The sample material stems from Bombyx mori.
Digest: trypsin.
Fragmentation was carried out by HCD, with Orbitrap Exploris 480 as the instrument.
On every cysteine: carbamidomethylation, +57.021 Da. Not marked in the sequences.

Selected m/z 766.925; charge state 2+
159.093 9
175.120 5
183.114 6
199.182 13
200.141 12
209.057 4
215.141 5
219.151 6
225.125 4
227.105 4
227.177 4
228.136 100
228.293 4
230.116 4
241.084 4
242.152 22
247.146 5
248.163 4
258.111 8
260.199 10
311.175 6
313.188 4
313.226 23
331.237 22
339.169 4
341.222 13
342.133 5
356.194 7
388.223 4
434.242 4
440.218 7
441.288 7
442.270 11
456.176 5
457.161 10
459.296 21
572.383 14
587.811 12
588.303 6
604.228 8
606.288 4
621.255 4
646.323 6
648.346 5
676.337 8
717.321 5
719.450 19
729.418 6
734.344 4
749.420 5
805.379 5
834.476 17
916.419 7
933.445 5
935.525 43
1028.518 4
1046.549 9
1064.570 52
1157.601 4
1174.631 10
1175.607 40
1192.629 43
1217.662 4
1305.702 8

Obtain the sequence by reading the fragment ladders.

Precursor: m/z 766.925; charge: 2+; neutral mass: 1531.835 Da.

y ladder, read from the C-terminal end, beginning with water plus a proton (19.018):
y2 260.199: +241.181 = a gap that may be K + L/I (this step gives no order)
y3 331.237: +71.038 = A
y4 459.296: +128.059 = Q
y5 572.383: +113.087 = L/I
y6 719.450: +147.067 = F
y7 834.476: +115.026 = D
y8 935.525: +101.049 = T
y9 1064.570: +129.045 = E
y10 1192.629: +128.059 = Q
End of the y ladder to MH+: 340.21 = an open gap

We read the b series from the N-terminus, starting from a proton (1.007):
b ion 228.136: +227.129 = a gap that may be A + R, or L/I + N, or Q + V (this step gives no order)
b ion 341.222: +113.086 = L/I

The steps fix {227.129}LQETDFLQA{241.181}, where a mass stands for residues that they leave open. Each L may be isoleucine.

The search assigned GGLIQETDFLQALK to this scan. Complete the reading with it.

227.129 Da is GGL, whose residues add up to 227.127.
241.181 Da is LK, whose residues add up to 241.179.
Calculated mass 1531.825 Da; observed 1531.835 Da.

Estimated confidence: firm, 99%
Peak annotations: 260.199 [y2], 331.237 [y3], 459.296 [y4], 572.383 [y5], 719.450 [y6], 834.476 [y7], 935.525 [y8], 1064.570 [y9], 1192.629 [y10], 228.136 [b3], 341.222 [b4], 313.226 [y3-H2O], 441.288 [y4-H2O], 442.270 [y4-NH3], 1175.607 [y10-NH3], 587.811 [y10-H2O++], 588.303 [y10-NH3++], 200.141 [a3], 199.182 [int LI-CO], 227.177 [int LI], 230.116 [int QE-CO], 242.152 [int IQ], 258.111 [int QE], 313.188 [int LQA]